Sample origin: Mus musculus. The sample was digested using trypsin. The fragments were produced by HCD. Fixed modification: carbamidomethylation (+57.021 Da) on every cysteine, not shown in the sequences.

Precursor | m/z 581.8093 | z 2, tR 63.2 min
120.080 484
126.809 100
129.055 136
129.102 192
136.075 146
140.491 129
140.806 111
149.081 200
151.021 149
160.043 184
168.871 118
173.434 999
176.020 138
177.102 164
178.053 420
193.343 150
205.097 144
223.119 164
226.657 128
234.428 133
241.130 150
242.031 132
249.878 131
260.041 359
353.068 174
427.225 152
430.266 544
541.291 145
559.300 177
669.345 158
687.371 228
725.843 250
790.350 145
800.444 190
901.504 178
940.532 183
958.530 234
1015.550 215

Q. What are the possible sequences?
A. FGGTLQEPVSK
Probability correct: 99%

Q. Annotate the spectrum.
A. 120.08 -> Imm-F, 129.10 -> y1-H2O+, 177.10 -> a2+, 205.10 -> b2+, 430.27 -> y4+, 541.29 -> y5-H2O+, 559.30 -> y5+, 669.35 -> y6-H2O+, 687.37 -> y6+, 800.44 -> y7+, 901.50 -> y8+, 958.53 -> y9+, 1015.55 -> y10+

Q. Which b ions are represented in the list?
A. b2.

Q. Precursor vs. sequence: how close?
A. That is an error of +0.9 ppm, since the calculated m/z is 581.8088.